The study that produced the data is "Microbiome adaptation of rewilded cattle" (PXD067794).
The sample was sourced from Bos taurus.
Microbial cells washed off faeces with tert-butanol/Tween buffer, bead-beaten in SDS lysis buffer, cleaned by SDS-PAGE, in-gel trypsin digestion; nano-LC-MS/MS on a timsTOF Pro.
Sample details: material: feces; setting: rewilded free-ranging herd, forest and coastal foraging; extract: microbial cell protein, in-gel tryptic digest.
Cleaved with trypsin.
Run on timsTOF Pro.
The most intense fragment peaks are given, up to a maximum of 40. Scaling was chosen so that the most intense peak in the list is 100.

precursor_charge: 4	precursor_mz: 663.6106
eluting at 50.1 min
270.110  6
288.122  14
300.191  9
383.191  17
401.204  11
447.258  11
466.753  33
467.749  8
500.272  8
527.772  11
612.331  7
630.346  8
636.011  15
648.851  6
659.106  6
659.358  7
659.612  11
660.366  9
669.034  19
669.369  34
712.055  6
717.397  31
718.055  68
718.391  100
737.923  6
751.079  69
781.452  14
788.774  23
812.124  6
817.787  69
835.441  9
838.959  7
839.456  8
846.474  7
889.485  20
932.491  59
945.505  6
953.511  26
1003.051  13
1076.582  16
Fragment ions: 835.441 -> y(7), 932.491 -> y(8) +P, 466.753 -> y(8)++, 612.331 -> y(10)++ +YK, 717.397 -> y(12)++ +PI, 781.452 -> y(13)++ +K, 838.959 -> y(14)++ +D, 889.485 -> y(15)++ +T, 953.511 -> y(16)++ +Q, 636.011 -> y(16)+++, 1003.051 -> y(17)++ +V, 669.034 -> y(17)+++, 1076.582 -> y(18)++ +F, 718.055 -> y(18)+++, 751.079 -> y(19)+++ +V, 788.774 -> y(20)+++ +L, 817.787 -> y(21)+++ +S, 288.122 -> b(3) +AES, 401.204 -> b(4) +L, 500.272 -> b(5) +V, 660.366 -> y(11)-NH3++, 270.110 -> b(3)-H2O, 383.191 -> b(4)-H2O, 659.106 -> parent-H2O++++, 659.358 -> parent-NH3++++, 300.191 -> int(SLV), 447.258 -> int(SLVF), 659.612 -> parent-NH3++++ isotope, 669.369 -> y(17)+++ isotope, 718.391 -> y(18)+++ isotope, 839.456 -> y(14)++ isotope
Match: AESLVFVQTDKPIYKPGQTVQFR
Match probability: 99%
PTMs: none | Calculated mass: 2650.4119 Da | Precursor error: +0.5 ppm | Bonds covered: 13 of 22 | From protein: Pregnancy zone protein (LOC506828, F1MJK3) | Position in protein: 120-142 | Taxon: Bos taurus